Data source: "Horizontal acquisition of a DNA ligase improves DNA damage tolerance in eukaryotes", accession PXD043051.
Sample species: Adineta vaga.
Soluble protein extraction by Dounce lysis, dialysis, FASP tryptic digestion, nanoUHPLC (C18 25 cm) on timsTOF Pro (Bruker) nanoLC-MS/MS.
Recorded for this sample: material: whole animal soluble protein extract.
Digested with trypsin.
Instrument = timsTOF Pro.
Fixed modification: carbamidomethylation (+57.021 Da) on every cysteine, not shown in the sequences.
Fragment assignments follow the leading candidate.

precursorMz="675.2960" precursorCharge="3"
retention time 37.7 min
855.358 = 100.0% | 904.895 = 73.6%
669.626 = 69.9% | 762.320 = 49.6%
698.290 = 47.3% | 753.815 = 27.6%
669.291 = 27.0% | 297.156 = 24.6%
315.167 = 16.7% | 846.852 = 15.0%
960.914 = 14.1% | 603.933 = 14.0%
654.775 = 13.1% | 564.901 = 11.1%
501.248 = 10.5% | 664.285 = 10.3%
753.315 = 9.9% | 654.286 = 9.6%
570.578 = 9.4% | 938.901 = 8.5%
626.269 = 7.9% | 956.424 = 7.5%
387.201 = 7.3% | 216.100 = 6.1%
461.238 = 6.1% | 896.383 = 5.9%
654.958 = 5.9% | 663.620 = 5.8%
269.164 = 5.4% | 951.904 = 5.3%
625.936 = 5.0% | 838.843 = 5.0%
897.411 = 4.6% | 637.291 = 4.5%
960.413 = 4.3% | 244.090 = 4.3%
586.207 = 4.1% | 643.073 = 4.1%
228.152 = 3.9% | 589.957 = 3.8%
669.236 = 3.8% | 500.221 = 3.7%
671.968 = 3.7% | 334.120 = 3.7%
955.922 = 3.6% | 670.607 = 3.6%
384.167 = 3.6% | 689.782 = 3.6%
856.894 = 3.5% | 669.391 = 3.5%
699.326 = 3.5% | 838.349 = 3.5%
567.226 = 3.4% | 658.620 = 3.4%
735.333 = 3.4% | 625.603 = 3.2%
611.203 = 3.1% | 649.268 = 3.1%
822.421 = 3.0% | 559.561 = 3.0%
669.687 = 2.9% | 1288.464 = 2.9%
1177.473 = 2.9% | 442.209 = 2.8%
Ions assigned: 461.24 is y4 | 897.41 is y7 +SWY | 626.27 is y10 2+ +GCH | 654.78 is y11 2+ +G | 698.29 is y12 2+ +S | 762.32 is y13 2+ +Q | 855.36 is y14 2+ +W | 570.58 is y14 3+ | 904.90 is y15 2+ +V | 216.10 is b2 +NT | 315.17 is b3 +V | 501.25 is b4 +W | 1177.47 is y9-NH3 | 689.78 is y12-NH3 2+ | 753.32 is y13-H2O 2+ | 753.82 is y13-NH3 2+ | 846.85 is y14-NH3 2+ | 896.38 is y15-NH3 2+ | 297.16 is b3-H2O | 669.29 is precursor-H2O 3+ | 669.63 is precursor-NH3 3+ | 387.20 is int TVW
Sequences that fit: {"NTVWQSGGCHSWYQDAK": "99%"}
Monoisotopic mass: 2022.8643 Da
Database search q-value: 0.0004